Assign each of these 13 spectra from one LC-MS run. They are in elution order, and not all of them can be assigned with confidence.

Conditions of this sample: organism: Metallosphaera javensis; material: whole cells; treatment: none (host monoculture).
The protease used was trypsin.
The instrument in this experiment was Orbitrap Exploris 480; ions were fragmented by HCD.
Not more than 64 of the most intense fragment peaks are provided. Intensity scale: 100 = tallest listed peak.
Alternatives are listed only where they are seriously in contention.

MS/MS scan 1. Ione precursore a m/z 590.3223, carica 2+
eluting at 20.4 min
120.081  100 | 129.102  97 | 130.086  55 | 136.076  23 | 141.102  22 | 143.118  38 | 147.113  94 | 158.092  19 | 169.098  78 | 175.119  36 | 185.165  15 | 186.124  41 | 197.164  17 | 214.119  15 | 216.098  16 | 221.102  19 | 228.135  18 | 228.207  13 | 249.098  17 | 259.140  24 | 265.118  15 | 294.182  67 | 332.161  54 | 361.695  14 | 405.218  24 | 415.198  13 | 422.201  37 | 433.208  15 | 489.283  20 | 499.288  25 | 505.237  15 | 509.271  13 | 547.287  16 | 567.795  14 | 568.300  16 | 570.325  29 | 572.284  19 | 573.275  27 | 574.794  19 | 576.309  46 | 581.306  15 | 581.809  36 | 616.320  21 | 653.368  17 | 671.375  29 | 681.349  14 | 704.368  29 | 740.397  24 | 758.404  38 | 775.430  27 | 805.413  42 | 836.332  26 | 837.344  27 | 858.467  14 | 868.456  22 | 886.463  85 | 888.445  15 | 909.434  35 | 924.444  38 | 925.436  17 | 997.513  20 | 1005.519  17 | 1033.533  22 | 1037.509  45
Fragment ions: imm. F = 120.081, y1-H2O+ = 129.102, y1-NH3+ = 130.086, y1+ = 147.113, internal-SQ = 216.098, internal-IN = 228.135, a2+ = 228.207, y2+ = 294.182, y3-NH3+ = 405.218, b4+ = 499.288, y4+ = 509.271, b5+ = 570.325, parent-NH3++ = 581.809, b6-H2O+ = 653.368, b6+ = 671.375, y6+ = 681.349, b7-H2O+ = 740.397, b7+ = 758.404, a8+ = 858.467, b8-H2O+ = 868.456, b8+ = 886.463, y8+ = 924.444, b9+ = 1033.533
What it could be:
  K(me)INEATSQFK - highly likely
Formula: C52H86N14O17
Error: +0.4 ppm
Share of listed intensity explained: 46%
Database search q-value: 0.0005

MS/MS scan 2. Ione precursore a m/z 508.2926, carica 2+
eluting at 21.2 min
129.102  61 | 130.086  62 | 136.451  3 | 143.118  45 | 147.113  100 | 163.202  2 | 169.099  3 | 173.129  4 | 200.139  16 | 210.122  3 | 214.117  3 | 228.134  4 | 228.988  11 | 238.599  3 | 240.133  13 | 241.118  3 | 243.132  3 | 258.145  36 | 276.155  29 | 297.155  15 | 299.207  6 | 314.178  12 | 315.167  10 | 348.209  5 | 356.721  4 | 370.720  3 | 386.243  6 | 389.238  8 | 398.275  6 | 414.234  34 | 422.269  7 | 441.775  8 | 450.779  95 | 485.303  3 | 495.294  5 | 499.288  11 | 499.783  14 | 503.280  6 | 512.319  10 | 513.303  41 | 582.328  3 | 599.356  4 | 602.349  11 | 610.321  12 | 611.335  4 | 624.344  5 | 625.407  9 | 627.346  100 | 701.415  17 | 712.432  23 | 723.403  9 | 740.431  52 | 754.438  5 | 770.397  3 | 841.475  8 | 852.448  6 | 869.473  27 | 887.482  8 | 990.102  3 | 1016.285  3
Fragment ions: nothing assigned
What it could be: no reliable match

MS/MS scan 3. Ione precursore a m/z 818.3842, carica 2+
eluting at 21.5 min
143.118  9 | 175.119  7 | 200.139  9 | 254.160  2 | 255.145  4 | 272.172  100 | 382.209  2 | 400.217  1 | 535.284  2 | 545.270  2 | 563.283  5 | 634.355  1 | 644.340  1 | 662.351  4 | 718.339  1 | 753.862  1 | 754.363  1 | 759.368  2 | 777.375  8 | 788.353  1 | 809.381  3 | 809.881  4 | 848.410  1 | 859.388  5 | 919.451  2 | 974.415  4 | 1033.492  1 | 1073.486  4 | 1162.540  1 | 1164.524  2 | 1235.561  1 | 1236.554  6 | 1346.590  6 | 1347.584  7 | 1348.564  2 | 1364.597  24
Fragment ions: nothing assigned
What it could be: none found

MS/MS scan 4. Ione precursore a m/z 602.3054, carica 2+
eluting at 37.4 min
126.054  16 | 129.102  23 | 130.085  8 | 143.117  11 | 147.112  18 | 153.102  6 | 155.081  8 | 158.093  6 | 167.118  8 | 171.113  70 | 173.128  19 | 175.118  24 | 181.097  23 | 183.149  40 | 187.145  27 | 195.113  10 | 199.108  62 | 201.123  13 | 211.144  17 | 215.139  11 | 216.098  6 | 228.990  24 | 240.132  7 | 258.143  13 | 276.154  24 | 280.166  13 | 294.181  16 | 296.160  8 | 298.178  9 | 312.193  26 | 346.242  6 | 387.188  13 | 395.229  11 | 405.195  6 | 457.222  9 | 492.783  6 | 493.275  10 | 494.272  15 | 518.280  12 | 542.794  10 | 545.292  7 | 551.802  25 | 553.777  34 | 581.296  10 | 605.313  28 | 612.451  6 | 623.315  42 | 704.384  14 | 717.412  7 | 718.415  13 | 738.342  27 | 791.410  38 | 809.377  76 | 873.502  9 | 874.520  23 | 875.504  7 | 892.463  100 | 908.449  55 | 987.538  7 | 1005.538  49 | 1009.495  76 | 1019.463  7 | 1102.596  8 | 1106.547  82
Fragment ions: y1-NH3+ = 158.093, a2+ = 167.118, y1+ = 175.118, b2+ = 195.113, internal-PTV-H2O = 280.166, b3+ = 296.160, internal-PTV = 298.178, internal-TVAD = 387.188, b4+ = 395.229, y7++ = 405.195, y4+ = 494.272, y10++ = 553.777, b6+ = 581.296, y5+ = 623.315, y6+ = 738.342, y7+ = 809.377, y8+ = 908.449, y9+ = 1009.495, y10+ = 1106.547
What it could be:
  PPTVADEFTAR - almost certain
Formula: C53H82N14O18
Error: +2.6 ppm
Share of listed intensity explained: 37%
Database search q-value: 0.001

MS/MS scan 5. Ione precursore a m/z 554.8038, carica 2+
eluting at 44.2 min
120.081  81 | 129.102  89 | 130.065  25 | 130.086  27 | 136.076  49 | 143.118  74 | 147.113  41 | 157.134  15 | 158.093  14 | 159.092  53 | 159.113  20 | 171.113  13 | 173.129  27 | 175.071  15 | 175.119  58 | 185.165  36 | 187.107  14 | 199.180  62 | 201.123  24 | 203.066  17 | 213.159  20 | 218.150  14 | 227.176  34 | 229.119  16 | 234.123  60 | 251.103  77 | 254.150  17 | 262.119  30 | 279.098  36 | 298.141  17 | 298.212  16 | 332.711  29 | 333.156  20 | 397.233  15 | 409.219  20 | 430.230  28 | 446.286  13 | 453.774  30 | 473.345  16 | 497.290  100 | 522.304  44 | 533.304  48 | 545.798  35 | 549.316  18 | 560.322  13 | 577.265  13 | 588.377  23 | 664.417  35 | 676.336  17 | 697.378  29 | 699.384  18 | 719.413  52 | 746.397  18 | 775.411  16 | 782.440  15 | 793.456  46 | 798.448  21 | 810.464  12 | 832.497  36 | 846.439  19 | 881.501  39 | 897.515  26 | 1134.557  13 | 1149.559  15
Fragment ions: imm. F = 120.081, y1-NH3+ = 158.093, a2+ = 175.071, y1+ = 175.119, b2+ = 203.066, b3-H2O+ = 298.141, y5++ = 332.711, y6++ = 397.233, y3+ = 409.219, y7++ = 453.774, y8++ = 497.290, y4+ = 522.304, parent-H2O++ = 545.798, y5+ = 664.417, y6+ = 793.456
What it could be:
  DSLEK(me)LFSR - highly likely
Formula: C49H81N13O16
Error: +0.6 ppm
Share of listed intensity explained: 28%
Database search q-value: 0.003

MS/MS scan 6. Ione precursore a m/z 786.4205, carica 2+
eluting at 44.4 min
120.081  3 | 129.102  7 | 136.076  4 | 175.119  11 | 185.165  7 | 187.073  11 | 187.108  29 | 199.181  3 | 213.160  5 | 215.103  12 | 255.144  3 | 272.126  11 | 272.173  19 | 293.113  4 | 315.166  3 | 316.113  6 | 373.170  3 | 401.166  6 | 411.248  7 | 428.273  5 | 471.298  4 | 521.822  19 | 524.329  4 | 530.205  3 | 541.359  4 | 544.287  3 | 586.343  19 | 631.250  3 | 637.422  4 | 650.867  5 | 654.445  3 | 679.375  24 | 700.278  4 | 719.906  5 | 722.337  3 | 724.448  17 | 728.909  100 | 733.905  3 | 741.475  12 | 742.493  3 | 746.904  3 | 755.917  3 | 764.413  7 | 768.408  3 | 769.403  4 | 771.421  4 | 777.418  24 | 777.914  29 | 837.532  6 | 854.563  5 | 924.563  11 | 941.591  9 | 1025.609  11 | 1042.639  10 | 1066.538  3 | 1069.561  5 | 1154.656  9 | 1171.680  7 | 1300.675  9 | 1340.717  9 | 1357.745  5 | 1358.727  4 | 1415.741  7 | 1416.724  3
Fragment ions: nothing assigned
What it could be: none found

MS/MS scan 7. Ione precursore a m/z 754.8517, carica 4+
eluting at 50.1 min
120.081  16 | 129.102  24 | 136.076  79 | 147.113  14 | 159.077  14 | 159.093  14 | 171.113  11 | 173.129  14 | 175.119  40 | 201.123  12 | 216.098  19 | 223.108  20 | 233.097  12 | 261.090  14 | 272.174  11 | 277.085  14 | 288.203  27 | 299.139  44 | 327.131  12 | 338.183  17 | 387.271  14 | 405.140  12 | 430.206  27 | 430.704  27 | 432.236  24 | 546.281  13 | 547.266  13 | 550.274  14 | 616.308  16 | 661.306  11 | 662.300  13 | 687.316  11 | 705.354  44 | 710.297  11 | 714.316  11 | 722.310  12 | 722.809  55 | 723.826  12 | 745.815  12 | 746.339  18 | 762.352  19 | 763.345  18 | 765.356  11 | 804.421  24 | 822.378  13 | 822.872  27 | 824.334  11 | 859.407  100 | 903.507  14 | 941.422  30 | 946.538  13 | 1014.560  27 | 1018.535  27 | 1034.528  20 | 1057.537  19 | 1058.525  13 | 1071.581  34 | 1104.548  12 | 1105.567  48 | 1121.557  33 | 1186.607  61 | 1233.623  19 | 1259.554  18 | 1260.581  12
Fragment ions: imm. Y = 136.076, imm. W = 159.093, a2+ = 173.129, y1+ = 175.119, b2+ = 201.123, b3+ = 338.183, y7++ = 430.206, y7++ 13C = 430.704, y3+ = 432.236, y4+ = 546.281, y5+ = 661.306, b11++ = 687.316, y6+ = 762.352, b7-H2O+ = 763.345, b13++ = 765.356, b14++ = 822.872, y7+ = 859.407
What it could be:
  SLHENEAN(deam)KWYGVDLNTGQPTDNWAR - about even
  SLHEN(deam)EANKWYGVDLNTGQPTDNWAR - about even
Positional isomers that this scan does not fully resolve.

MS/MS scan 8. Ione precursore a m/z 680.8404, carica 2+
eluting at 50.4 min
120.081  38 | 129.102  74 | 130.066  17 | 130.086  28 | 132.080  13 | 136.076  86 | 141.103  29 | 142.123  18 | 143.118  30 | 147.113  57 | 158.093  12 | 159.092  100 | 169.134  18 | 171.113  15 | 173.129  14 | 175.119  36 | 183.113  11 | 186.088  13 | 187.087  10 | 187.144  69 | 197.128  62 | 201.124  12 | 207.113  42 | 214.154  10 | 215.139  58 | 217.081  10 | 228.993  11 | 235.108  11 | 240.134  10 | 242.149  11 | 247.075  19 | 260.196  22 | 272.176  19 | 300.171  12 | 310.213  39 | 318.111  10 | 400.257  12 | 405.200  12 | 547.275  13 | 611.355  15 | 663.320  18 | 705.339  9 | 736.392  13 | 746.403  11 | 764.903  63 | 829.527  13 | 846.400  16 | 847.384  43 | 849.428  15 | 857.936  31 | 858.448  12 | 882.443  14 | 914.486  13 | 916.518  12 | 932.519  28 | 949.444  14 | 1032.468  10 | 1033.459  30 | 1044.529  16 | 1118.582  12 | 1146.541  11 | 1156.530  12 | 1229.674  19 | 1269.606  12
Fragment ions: y1-H2O+ = 129.102, y1-NH3+ = 130.086, y1+ = 147.113, imm. W = 159.092, a2+ = 187.144, b2-H2O+ = 197.128, b2+ = 215.139, b3-H2O+ = 310.213, y5+ = 547.275, y8+ = 847.384, y9+ = 1033.459, y10+ = 1146.541
What it could be:
  LTLWGN(deam)QGDEVK - about even
  LTLWGNQ(deam)GDEVK - about even
Positional isomers that this scan does not fully resolve.

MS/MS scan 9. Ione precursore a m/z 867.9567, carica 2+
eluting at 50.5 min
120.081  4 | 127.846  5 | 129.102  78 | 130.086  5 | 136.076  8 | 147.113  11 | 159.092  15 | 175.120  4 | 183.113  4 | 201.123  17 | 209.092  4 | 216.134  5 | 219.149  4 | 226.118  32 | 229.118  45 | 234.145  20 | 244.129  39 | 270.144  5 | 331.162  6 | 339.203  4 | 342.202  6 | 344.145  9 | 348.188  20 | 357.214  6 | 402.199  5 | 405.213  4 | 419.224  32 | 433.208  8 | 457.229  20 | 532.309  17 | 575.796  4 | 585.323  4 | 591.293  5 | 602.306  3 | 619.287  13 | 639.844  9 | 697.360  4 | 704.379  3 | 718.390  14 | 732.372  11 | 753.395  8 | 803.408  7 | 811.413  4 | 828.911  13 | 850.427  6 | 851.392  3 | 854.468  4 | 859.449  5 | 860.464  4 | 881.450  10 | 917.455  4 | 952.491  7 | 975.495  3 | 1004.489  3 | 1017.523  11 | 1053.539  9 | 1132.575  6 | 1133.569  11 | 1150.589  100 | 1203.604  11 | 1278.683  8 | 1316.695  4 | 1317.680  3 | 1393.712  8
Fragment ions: nothing assigned
What it could be: unknown

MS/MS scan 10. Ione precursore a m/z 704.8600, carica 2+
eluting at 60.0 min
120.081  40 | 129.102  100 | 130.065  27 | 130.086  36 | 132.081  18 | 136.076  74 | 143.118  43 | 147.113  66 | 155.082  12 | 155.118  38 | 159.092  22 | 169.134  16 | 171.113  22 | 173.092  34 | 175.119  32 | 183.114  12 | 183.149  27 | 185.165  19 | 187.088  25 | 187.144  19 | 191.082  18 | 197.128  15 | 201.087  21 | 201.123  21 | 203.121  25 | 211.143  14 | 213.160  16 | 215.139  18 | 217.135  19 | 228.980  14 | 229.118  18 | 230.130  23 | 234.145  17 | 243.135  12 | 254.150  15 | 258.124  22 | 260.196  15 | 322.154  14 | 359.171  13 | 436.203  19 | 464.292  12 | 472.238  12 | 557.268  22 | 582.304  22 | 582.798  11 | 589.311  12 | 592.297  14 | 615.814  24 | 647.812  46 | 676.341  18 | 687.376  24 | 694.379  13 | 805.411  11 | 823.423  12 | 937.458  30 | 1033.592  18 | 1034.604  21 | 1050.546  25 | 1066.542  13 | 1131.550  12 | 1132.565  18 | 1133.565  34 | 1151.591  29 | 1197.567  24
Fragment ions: nothing assigned
What it could be: no peptide assigned

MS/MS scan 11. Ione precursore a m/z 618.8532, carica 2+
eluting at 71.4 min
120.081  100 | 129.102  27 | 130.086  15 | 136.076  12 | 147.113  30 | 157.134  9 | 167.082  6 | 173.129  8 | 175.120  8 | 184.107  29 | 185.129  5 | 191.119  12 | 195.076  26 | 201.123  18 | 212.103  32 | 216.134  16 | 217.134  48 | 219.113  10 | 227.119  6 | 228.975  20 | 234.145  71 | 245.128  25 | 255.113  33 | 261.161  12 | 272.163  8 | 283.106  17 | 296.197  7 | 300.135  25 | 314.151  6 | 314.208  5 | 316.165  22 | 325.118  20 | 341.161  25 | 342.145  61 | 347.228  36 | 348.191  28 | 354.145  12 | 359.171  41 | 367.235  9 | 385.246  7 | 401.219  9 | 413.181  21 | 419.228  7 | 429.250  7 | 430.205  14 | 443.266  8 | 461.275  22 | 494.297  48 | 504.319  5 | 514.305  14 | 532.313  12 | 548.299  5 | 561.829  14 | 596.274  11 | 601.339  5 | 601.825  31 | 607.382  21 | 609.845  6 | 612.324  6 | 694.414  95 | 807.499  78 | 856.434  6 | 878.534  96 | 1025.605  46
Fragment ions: imm. F = 120.081, y1-H2O+ = 129.102, y1-NH3+ = 130.086, y1+ = 147.113, internal-AI-CO = 157.134, internal-IS-CO = 173.129, a2+ = 184.107, internal-AI = 185.129, internal-FA-CO = 191.119, b2-NH3+ = 195.076, internal-IS = 201.123, b2+ = 212.103, y2-H2O+ = 216.134, internal-PF-CO = 217.134, internal-FA = 219.113, y2+ = 234.145, internal-PF = 245.128, internal-IF = 261.161, internal-ISI-H2O = 296.197, internal-ISI = 314.208, internal-PFA = 316.165, b3-H2O+ = 341.161, b3-NH3+ = 342.145, y3+ = 347.228, internal-SIF = 348.191, b3+ = 359.171, internal-AISI = 385.246, b4-NH3+ = 413.181, internal-FAIS = 419.228, internal-PFAI = 429.250, b4+ = 430.205, internal-ISIF = 461.275, y4+ = 494.297, y10++ = 561.829, y5+ = 607.382, parent-H2O++ = 609.845, y6+ = 694.414, y7+ = 807.499, y8+ = 878.534, y9+ = 1025.605
What it could be:
  NPFAISIFLSK - almost certain
Formula: C60H93N13O15
Error: +0.4 ppm
Share of listed intensity explained: 80%
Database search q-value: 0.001

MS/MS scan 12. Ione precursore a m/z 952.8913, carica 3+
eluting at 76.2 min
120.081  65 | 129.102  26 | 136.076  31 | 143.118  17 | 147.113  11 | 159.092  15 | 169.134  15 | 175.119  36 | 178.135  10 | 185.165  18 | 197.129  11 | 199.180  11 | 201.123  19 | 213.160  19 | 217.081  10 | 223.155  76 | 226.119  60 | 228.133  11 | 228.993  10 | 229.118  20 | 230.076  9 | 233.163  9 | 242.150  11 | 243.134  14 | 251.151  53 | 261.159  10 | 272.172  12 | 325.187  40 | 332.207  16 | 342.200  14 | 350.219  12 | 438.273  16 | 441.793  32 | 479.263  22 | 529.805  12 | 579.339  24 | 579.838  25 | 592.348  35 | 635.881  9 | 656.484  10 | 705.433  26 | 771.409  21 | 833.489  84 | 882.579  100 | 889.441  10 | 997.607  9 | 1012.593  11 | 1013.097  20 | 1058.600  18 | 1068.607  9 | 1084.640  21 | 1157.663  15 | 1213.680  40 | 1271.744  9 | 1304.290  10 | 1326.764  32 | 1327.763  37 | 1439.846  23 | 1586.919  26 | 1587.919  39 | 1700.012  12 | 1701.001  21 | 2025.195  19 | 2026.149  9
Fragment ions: imm. F = 120.081, y1+ = 175.119, internal-IV-CO = 185.165, internal-VE-CO = 201.123, internal-IV = 213.160, internal-ES = 217.081, a2+ = 223.155, internal-QP = 226.119, internal-QV = 228.133, internal-VE = 229.118, internal-IF-CO = 233.163, internal-LQ = 242.150, internal-EI = 243.134, b2+ = 251.151, internal-IF = 261.159, internal-PQV = 325.187, b3-H2O+ = 332.207, internal-IVE = 342.200, b3+ = 350.219, internal-PQVI = 438.273, y7++ = 441.793, b4+ = 479.263, b9++ = 529.805, b10++ = 579.339, b10++ 13C = 579.838, b5+ = 592.348, b11++ = 635.881, y5+ = 656.484, b6+ = 705.433, b7+ = 833.489, y7+ = 882.579, y8+ = 997.607, y17++ = 1012.593, y17++ 13C = 1013.097, b9+ = 1058.600, y9+ = 1084.640, b10+ = 1157.663, y10+ = 1213.680, y11+ = 1326.764, y11+ 13C = 1327.763, y12+ = 1439.846, y13+ = 1586.919, y13+ 13C = 1587.919, y14+ = 1700.012, y14+ 13C = 1701.001
What it could be:
  HIVEILQPQVIFLIESDPELILK(me)R - highly likely
Formula: C134H222N32O36
Error: -0.1 ppm
Share of listed intensity explained: 82%
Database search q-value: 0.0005

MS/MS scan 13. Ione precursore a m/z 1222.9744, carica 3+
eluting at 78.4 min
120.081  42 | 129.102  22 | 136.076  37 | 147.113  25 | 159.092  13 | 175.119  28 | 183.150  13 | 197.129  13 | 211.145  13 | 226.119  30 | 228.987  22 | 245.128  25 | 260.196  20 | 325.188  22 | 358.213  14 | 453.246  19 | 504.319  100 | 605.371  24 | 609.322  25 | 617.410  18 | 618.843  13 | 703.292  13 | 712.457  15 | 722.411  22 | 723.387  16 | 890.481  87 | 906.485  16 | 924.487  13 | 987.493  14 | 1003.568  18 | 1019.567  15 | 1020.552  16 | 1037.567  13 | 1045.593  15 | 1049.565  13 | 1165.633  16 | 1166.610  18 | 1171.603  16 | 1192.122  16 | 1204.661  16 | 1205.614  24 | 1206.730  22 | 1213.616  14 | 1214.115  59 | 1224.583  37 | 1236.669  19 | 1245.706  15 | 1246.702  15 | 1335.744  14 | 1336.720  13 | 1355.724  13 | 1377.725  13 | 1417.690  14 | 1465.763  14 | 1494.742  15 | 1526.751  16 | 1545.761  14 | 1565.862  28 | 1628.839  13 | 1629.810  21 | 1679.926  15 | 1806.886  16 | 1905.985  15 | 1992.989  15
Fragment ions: imm. F = 120.081, y1-H2O+ = 129.102, imm. Y = 136.076, y1+ = 147.113, y2+ = 260.196, internal-MII = 358.213, y4+ = 504.319, b5+ = 609.322, y5+ = 617.410, b11++ = 618.843, b6+ = 722.411, b8-H2O+ = 906.485, b8+ = 924.487, b9-H2O+ = 1019.567, b9-NH3+ = 1020.552, b9+ = 1037.567, y9+ = 1045.593, b10+ = 1165.633, b11+ = 1236.669, y11+ = 1245.706, y11+ 13C = 1246.702, b12+ = 1335.744
What it could be:
  LNHMIITTLQAVSGAGYN(deam)GLSFMSITNNVIPFIK via the M+1 peak - about even
  LNHMIITTLQAVSGAGYNGLSFMSITNN(deam)VIPFIK via the M+1 peak - less likely
  LNHMIITTLQAVSGAGYNGLSFMSITN(deam)NVIPFIK via the M+1 peak - less likely